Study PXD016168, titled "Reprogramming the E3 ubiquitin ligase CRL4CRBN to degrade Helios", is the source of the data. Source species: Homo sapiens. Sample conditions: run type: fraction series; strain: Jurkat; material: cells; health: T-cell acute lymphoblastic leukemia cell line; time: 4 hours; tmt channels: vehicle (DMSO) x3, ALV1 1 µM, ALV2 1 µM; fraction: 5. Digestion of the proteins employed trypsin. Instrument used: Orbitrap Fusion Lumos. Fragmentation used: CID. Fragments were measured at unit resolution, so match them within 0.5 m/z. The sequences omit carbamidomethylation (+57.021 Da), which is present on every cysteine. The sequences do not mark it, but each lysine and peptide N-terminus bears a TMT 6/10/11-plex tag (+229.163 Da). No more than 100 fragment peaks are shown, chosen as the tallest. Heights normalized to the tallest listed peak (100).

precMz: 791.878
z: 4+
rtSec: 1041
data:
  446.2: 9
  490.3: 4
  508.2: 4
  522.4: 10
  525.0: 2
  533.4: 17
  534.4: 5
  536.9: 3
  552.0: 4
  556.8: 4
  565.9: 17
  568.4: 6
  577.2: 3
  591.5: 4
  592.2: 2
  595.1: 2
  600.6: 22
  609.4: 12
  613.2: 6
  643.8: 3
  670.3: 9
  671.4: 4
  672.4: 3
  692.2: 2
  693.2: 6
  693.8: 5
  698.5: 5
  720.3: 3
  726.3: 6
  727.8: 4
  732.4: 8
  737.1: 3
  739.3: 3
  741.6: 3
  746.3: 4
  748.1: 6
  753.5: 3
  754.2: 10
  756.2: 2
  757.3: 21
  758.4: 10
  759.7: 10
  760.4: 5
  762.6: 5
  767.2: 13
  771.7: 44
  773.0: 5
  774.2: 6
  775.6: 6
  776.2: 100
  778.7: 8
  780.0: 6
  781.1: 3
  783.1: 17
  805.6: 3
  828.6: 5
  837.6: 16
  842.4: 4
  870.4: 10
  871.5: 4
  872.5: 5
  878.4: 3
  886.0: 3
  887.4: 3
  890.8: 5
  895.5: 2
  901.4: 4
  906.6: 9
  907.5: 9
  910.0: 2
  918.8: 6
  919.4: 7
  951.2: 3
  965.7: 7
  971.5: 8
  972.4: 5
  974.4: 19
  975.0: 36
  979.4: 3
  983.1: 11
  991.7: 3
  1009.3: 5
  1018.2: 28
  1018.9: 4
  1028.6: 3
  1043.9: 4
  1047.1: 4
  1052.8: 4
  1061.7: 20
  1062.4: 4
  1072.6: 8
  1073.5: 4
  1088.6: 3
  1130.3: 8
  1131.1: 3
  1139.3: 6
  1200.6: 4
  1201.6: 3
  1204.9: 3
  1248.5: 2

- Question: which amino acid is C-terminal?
  R, arginine.

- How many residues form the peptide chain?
  It has 27 residues.

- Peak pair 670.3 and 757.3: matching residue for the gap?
  The two peaks differ by 87.0; this matches serine (S), residue mass 87.0.

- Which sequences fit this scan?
  LSQNSM(+15.99)HSSPASSNYQQTTISHSPSSR (99%)

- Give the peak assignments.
  m/z 446.2: y4+
m/z 522.4: b7++
m/z 533.4: y5+
m/z 534.4: y5+ isotope
m/z 565.9: b8++
m/z 609.4: b9++
m/z 670.3: y6+
m/z 671.4: y6+ isotope
m/z 757.3: y7+
m/z 758.4: y7+ isotope
m/z 771.7: b13-H2O++ or b13-NH3++
m/z 837.6: b14++
m/z 870.4: y8+
m/z 871.5: y8+ isotope
m/z 906.6: b6+ or y25-H2O+++
m/z 971.5: y9+
m/z 972.4: y9+ isotope
m/z 983.1: b16++
m/z 1018.2: y19++
m/z 1061.7: y20++
m/z 1072.6: y10+
m/z 1073.5: y10+ isotope

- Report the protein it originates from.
  Nipped-B-like protein (NIPBL, Q6KC79), residues 128 to 154.

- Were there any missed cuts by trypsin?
  Missed sites: 0.